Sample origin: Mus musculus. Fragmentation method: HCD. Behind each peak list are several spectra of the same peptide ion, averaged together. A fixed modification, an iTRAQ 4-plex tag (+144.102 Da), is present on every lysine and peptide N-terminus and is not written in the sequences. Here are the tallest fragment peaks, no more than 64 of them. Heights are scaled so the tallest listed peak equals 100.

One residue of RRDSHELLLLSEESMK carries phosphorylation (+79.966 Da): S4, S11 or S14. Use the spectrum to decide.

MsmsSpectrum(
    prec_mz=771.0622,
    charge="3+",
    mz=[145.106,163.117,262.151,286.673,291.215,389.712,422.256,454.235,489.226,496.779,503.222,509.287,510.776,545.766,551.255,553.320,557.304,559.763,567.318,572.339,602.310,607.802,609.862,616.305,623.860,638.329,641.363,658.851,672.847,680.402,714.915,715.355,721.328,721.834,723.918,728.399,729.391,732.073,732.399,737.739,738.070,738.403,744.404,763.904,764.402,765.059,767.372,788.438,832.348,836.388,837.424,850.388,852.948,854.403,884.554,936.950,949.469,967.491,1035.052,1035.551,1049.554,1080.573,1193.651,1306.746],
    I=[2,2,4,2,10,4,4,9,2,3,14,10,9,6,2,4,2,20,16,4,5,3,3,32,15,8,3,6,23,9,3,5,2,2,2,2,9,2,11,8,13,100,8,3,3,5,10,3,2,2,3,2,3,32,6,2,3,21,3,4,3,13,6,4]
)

The modification lies on S4, hence RRDS[Phospho]HELLLLSEESMK. Ion(s) b8^2 at 616.305, b9^2 at 672.847 and y6 at 854.403: match for S4, no match for S11. The observation of b8^2 at 616.305, b9^2 at 672.847 and y6 at 854.403 is consistent with S4 and inconsistent with S14.

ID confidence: 99%
Explained peaks:
mz,ion
145.106,cleaved tag
286.673,b3^2
291.215,y1
389.712,b5-98^2
422.256,y2
454.235,b6-98^2
503.222,b6^2
509.287,y3
510.776,b7-98^2
551.255,b7-17^2
559.763,b7^2
567.318,b8-98^2
572.339,b3
616.305,b8^2
623.860,b9-98^2
638.329,y4
641.363,b4-98
672.847,b9^2
680.402,b10-98^2
721.328,b4-18
723.918,b11-98^2
729.391,b10^2
738.403,p-98^3
763.904,b11-18^2
764.402,b11-17^2
765.059,p-18^3
767.372,y5
788.438,b12-98^2
836.388,y6-18
837.424,b12^2
854.403,y6
936.950,b14-17^2
949.469,y7-18
967.491,y7
1080.573,y8
1193.651,y9
1306.746,y10